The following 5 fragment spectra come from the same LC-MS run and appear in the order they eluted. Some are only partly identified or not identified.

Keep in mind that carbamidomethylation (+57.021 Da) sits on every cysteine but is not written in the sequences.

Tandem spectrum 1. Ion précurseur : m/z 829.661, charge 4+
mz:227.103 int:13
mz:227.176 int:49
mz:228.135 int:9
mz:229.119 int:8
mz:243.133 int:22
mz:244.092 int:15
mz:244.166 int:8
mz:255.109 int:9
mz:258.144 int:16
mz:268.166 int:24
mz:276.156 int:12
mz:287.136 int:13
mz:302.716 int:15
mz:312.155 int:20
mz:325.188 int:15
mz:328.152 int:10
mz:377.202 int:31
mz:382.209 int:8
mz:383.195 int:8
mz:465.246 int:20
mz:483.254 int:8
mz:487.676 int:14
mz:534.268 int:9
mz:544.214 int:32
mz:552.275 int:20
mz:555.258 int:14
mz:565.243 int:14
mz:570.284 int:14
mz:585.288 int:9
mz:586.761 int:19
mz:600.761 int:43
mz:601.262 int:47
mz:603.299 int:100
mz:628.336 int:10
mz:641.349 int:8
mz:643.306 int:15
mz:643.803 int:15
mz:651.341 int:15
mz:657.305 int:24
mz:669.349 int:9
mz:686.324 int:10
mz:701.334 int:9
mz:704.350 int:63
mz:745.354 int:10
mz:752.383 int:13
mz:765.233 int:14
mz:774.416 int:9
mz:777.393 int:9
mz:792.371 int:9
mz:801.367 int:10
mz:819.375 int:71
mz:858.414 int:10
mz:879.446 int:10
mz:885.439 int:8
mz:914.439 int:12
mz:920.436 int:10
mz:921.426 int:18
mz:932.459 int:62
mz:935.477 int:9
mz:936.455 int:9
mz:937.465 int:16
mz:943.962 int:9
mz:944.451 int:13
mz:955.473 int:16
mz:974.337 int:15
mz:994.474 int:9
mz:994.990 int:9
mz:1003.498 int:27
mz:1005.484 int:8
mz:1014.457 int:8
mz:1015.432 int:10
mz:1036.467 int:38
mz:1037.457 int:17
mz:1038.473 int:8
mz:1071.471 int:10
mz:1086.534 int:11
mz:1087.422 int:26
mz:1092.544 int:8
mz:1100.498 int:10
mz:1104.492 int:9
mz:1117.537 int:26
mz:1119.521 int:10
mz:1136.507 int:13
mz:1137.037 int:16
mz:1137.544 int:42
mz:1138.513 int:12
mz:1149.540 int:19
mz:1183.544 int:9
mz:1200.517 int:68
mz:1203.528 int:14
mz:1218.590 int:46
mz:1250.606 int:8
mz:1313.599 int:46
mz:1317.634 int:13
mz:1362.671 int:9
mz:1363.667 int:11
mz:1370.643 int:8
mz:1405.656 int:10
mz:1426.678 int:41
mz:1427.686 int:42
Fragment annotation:
276.156	y2
377.202	y3
603.299	y5
704.350	y6
819.375	y7
932.459	y8
1003.498	y9
1117.537	y10
1218.590	y11
943.962	y19++
227.176	b2
565.243	b10++
1200.517	b11
600.761	b11++
1313.599	b12
657.305	b12++
1426.678	b13
258.144	y2-H2O
585.288	y5-H2O
801.367	y7-H2O
914.439	y8-H2O
227.103	int(PE)
228.135	int(IGG)
229.119	int(LD)
243.133	int(IE)
268.166	int(PIG)
287.136	int(TNA)
325.188	int(PIGG)
328.152	int(TPE)
382.209	int(PIGGG)
483.254	int(PIGGGT)
601.262	b11++ iso1
1427.686	b13 iso1
Peptide: IIEGAM[+15.9949]SHNCAIIPIGGGTSVTNALDTPETEK via the M+3 peak 85%
PTMs: oxidation on M6
Backbone bonds with an ion: 14 of 31
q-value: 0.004
Source protein: Alkyldihydroxyacetonephosphate synthase (ads-1, O45218)

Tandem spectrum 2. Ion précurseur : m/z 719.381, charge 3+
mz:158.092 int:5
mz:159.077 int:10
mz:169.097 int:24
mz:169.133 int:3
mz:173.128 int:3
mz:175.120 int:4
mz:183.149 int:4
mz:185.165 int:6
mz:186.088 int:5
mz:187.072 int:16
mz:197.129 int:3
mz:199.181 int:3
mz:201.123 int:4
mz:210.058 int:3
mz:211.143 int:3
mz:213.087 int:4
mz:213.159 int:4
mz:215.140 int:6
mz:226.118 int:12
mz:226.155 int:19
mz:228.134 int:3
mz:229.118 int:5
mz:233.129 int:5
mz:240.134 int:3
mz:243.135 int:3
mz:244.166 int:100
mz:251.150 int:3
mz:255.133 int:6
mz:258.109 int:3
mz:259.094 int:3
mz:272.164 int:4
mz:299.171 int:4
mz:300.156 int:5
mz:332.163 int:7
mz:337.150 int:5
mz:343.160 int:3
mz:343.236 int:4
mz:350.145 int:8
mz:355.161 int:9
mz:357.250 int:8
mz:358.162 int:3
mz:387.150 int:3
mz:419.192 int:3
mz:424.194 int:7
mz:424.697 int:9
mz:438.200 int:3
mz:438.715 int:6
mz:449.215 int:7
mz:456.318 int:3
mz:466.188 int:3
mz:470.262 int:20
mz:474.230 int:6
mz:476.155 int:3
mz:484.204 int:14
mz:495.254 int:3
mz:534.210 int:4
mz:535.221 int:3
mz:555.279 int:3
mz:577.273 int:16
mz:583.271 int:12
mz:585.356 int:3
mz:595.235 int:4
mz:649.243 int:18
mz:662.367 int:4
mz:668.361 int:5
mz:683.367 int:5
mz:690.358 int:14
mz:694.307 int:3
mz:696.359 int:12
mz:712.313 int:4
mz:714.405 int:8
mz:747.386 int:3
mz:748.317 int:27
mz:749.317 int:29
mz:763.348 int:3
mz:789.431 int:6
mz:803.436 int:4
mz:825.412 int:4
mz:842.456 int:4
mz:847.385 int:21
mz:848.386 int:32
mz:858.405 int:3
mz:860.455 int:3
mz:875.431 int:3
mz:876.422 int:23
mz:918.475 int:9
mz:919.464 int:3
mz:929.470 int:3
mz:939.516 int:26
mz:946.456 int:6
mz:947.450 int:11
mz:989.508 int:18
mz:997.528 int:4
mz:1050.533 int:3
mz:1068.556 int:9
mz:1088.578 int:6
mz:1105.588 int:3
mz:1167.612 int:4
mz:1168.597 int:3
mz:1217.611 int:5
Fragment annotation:
244.166	y2
357.250	y3
456.318	y4
585.356	y5
714.405	y6
842.456	y7
939.516	y8
470.262	y8++
1068.556	y9
187.072	b2
300.156	b3
876.422	b8
438.715	b8++
989.508	b9
495.254	b9++
1088.578	b10
1217.611	b11
226.155	y2-H2O
858.405	b8-H2O
159.077	a2
272.164	a3
337.150	int(EPQ-H2O)
350.145	int(PDH)
355.161	int(EPQ)
358.162	int(EEV)
387.150	int(QEE)
449.215	int(PDHV)
484.204	int(EPQE)
577.273	int(PDHVQ)
583.271	int(PQEEV)
690.358	int(PDHVQI)
696.359	int(PQEEVL)
Peptide: N[+0.9840]ALPDHVQIVEPQEEVLPK 75%; alternatively NALPDHVQ[+0.9840]IVEPQEEVLPK 25%
The doubt is over which residue is modified.
Source protein: Small ribosomal subunit protein uS3 (rps-3, P48152)

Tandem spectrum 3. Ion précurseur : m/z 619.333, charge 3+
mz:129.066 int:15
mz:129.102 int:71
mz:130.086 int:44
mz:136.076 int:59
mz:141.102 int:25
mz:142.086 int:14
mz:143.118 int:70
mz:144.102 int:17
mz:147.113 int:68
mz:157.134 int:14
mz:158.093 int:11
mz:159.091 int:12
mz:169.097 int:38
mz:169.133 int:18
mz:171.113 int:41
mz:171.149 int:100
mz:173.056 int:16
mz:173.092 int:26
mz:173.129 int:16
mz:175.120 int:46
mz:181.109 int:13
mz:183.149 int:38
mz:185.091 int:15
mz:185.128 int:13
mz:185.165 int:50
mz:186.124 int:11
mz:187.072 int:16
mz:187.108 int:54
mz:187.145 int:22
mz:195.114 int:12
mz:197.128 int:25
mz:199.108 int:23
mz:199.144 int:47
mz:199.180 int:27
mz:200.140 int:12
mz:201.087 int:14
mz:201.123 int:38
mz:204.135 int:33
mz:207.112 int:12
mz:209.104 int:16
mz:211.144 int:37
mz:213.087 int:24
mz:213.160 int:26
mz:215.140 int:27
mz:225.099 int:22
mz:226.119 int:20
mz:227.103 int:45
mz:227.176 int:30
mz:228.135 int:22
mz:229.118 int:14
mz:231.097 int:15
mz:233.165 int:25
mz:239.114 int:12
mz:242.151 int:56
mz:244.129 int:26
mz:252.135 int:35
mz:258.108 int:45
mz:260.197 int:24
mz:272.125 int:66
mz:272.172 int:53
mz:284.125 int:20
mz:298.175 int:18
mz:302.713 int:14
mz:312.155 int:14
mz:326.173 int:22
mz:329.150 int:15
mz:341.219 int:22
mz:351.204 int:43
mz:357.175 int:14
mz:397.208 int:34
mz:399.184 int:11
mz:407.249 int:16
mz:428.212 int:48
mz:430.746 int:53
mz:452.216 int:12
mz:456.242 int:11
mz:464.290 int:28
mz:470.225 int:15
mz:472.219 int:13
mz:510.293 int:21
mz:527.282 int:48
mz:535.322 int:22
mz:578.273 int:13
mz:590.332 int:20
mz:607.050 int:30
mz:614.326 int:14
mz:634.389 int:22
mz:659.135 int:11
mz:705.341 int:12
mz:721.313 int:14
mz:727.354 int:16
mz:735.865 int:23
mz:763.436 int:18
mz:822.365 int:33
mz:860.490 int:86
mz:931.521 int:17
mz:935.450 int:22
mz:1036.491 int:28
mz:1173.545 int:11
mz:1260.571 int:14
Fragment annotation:
147.113	y1
204.135	y2
351.204	y3
464.290	y4
535.322	y5
634.389	y6
763.436	y7
860.490	y8
430.746	y8++
931.521	y9
199.144	b2
456.242	b5
527.282	b6
129.102	y1-H2O
130.086	y1-NH3
186.124	y2-H2O
187.108	y2-NH3
171.149	a2
258.108	int(ADA)
326.173	int(PEV)
357.175	int(VADA)
397.208	int(APEV)
470.225	int(PATEA)
510.293	int(PEVAL)
Peptide: VVADAAPATEAPEVALFGK 99%
PTMs: none
Backbone bonds with an ion: 12 of 18
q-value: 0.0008
Source protein: Small ribosomal subunit protein uS7 (rps-5, P49041)

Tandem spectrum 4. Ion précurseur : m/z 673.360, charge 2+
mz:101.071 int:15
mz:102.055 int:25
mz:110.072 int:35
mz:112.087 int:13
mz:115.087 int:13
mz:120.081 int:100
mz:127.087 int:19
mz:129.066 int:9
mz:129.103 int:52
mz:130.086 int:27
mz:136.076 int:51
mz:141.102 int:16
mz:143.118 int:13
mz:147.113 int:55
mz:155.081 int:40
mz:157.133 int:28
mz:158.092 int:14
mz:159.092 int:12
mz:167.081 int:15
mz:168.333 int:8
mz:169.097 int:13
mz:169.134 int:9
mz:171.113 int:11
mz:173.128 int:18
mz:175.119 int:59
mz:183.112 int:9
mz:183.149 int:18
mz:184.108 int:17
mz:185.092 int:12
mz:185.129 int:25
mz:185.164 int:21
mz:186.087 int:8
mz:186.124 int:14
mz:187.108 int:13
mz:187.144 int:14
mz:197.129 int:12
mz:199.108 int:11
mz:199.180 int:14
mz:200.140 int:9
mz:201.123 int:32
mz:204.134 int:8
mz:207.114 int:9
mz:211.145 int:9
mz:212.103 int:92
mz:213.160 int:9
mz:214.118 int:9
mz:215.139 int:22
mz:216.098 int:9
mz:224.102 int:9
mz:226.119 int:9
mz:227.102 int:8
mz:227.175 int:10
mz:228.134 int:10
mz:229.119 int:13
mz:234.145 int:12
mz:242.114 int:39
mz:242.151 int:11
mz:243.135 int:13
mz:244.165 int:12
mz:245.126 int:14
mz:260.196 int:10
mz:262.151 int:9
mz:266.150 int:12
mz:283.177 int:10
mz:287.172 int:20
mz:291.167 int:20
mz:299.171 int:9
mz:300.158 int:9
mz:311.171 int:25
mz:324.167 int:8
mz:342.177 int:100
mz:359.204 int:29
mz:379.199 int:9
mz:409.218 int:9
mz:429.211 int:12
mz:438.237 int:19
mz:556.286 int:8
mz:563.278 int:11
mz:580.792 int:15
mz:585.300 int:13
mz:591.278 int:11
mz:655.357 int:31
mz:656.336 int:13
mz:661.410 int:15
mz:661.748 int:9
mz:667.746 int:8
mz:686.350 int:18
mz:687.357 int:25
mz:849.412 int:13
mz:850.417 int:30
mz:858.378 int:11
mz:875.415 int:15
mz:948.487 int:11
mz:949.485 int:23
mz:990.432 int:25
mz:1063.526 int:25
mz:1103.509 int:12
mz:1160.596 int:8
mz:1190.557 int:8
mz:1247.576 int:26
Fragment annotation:
147.113	y1
234.145	y2
291.167	y3
438.237	y4
585.300	y5
686.350	y6
849.412	y7
948.487	y8
185.129	b2
129.103	y1-H2O
130.086	y1-NH3
379.199	b4-NH3
157.133	a2
311.171	int(PNV)
120.081	immonium F
136.076	immonium Y
687.357	y6 iso1
850.417	y7 iso1
949.485	y8 iso1
Peptide: IAPNVYTFFGSK via the M+2 peak 98%
PTMs: none
Backbone bonds with an ion: 9 of 11
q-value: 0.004
Source protein: Peptidase M1 leukotriene A4 hydrolase/aminopeptidase C-terminal domain-containing protein (ltah-1.2, O44183)

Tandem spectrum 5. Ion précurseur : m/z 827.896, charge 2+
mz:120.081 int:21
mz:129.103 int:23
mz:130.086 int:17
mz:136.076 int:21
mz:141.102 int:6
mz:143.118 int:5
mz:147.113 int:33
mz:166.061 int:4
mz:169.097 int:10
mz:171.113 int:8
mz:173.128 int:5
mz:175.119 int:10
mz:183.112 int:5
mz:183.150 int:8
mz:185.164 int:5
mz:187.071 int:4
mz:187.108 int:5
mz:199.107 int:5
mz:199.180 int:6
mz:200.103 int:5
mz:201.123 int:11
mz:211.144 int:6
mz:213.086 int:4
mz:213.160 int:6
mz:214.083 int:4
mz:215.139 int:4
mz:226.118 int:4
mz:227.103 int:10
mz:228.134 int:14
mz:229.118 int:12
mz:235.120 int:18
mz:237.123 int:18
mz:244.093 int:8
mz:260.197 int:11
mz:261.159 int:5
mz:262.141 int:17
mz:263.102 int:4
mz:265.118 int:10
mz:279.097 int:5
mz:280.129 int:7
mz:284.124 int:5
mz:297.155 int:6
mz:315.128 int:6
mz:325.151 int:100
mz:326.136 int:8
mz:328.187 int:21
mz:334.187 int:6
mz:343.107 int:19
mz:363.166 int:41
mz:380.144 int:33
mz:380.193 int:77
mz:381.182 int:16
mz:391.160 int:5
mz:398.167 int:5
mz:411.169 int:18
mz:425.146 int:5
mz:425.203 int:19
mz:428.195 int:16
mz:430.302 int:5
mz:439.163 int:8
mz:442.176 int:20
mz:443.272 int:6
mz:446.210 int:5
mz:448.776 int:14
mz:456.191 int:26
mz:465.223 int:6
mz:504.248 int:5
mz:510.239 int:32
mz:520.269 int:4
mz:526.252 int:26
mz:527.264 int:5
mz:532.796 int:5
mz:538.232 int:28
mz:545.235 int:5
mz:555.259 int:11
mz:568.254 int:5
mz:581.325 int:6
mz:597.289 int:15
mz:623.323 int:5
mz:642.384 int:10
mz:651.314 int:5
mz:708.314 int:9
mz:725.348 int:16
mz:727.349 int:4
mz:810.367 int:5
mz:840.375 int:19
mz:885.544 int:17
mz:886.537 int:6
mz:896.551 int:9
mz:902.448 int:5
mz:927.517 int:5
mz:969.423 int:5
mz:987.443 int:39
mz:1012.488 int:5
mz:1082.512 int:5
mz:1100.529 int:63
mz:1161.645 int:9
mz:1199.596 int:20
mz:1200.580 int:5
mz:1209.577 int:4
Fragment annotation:
147.113	y1
262.141	y2
425.203	y3
526.252	y4
597.289	y5
725.348	y6
840.375	y7
987.443	y8
1100.529	y9
1199.596	y10
228.134	b2
325.151	b3
456.191	b4
555.259	b5
129.103	y1-H2O
130.086	y1-NH3
708.314	y6-NH3
1082.512	y9-H2O
439.163	b4-NH3
538.232	b5-NH3
651.314	b6-NH3
297.155	a3
428.195	a4
527.264	a5
185.164	int(VL-CO)
200.103	int(QA)
213.160	int(VL)
237.123	int(TY-CO)
244.093	int(DQ)
261.159	int(LF)
263.102	int(FD)
265.118	int(TY)
279.097	int(YD)
315.128	int(DQA)
343.107	int(NN[-17.0265]M)
380.144	int(TYD)
391.160	int(FDQ)
442.176	int(NN[-17.0265]MV)
504.248	int(LFDQ)
120.081	immonium F
136.076	immonium Y
Peptide: LNN[-17.0265]MVLFDQATYDK 75%

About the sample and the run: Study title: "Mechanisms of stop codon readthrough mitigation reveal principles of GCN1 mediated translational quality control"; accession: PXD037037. Organisms in this study: Caenorhabditis elegans and Homo sapiens. Proteins were digested with trypsin. The instrument in this experiment was Q Exactive HF; ions were fragmented by HCD.